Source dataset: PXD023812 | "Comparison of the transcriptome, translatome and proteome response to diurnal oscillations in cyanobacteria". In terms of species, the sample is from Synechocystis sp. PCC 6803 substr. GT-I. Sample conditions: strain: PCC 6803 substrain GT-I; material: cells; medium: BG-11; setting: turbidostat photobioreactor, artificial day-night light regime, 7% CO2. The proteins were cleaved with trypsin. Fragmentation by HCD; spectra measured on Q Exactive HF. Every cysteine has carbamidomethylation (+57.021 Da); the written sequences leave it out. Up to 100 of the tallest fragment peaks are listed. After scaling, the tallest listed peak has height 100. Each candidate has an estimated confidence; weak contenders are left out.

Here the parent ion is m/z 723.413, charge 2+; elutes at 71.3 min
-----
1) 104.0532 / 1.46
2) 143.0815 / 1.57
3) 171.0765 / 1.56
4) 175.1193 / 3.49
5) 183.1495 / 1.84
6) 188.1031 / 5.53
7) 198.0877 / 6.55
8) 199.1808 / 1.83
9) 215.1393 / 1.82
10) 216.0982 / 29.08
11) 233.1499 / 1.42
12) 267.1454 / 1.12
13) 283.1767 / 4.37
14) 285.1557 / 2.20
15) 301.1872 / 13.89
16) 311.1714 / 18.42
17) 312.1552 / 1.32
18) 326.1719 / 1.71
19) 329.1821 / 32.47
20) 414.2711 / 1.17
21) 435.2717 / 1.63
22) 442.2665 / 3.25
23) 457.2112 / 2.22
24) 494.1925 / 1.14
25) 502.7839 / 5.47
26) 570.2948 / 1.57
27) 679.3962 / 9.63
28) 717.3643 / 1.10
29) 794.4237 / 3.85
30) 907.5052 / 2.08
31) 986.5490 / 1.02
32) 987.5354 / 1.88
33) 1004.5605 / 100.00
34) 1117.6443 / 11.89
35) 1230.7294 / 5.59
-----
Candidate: NTLIPLDMIFLR - 99%
PTMs: none
Formula: C67H112N16O17S
Calculated monoisotopic mass: 1444.8112 Da
Matched intensity: 94%
Protein match: Slr1236 protein (slr1236, P73483)
Residues: 106-117
Neutral mass: 1444.811 Da
Order not shown by the fragments: N1-T2, M8-I9, F10-L11
Fragment assignments: [(104.0532, "imm M"), (175.1193, "y1+"), (188.1031, "a2+"), (198.0877, "b2-H2O+"), (215.1393, "internal TL"), (216.0982, "b2+"), (301.1872, "a3+"), (311.1714, "b3-H2O+"), (312.1552, "b3-NH3+"), (326.1719, "internal PLD"), (329.1821, "b3+"), (414.2711, "a4+"), (435.2717, "y3+"), (442.2665, "b4+"), (457.2112, "internal PLDM"), (502.7839, "y8++"), (570.2948, "internal PLDMI"), (679.3962, "y5+"), (717.3643, "internal PLDMIF"), (794.4237, "y6+"), (907.5052, "y7+"), (986.5490, "y8-H2O+"), (987.5354, "y8-NH3+"), (1004.5605, "y8+"), (1117.6443, "y9+"), (1230.7294, "y10+")]